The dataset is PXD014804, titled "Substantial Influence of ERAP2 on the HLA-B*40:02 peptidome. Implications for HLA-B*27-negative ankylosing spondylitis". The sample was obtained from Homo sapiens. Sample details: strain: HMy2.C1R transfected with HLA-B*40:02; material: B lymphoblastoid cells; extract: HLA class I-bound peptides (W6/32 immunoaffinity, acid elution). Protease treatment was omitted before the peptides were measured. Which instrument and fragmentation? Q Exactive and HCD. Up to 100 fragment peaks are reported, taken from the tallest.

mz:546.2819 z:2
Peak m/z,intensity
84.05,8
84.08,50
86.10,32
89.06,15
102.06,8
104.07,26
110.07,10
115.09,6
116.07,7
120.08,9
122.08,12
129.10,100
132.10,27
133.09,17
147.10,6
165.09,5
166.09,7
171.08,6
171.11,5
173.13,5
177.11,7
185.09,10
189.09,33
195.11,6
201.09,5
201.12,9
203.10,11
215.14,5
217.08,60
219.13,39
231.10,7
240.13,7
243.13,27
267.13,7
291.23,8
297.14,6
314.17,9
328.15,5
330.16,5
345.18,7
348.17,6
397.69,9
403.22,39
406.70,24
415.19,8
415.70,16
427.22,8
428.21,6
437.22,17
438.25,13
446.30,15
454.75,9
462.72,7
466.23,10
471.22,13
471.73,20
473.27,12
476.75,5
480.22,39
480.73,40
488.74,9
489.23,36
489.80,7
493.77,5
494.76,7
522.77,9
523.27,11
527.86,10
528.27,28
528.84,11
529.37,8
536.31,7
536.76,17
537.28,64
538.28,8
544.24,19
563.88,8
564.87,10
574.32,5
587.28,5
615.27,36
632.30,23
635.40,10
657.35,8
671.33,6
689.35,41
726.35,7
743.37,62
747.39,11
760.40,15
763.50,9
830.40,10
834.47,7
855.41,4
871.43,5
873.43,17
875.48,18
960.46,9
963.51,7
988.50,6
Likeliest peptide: SEKKTDPSSL
Match confidence: 99%
Molecular formula: C45H78N12O19
Calculated monoisotopic mass: 1090.5506 Da
Measured neutral mass: 1090.549 Da
Residues the ladder does not order: S1-E2, P7-S8
Labelled peaks:
E-H2O immonium	84.05
K-NH3 immonium	84.08
L/I immonium	86.10
E immonium	102.06
y1+	132.10
a2+	189.09
y2-H2O+	201.12
b2+	217.08
y2+	219.13
b3-NH3+	328.15
b3+	345.18
y4+	403.22
b8-H2O++	428.21
b8++	437.22
y8++	438.25
b9-H2O++	471.73
b4+	473.27
b9++	480.73
p-H2O++	537.28
b5+	574.32
b6-H2O+	671.33
b6+	689.35
y7+	747.39
b8+	873.43
y8+	875.48
b9+	960.46